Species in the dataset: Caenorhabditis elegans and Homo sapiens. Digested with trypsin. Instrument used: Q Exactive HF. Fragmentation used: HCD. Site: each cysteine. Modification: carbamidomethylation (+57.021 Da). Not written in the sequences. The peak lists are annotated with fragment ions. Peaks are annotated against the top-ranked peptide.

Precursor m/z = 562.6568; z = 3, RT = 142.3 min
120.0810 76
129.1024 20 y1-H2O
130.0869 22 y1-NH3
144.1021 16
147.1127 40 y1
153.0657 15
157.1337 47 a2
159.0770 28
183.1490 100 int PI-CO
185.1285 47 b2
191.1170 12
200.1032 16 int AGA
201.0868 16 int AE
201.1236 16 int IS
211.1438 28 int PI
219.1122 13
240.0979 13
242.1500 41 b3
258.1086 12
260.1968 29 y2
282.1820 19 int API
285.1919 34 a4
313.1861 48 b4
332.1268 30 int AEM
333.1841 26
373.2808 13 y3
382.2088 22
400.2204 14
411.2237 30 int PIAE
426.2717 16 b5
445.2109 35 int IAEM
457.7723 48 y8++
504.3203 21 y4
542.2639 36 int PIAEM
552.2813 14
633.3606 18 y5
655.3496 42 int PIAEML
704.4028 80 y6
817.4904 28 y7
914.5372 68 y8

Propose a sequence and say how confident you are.
  LAGAISSTAPIAEMLIK - 99%

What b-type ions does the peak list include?
b2, b3, b4 and b5.

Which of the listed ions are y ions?
y1, y2, y3, y4, y5, y6, y7 and y8.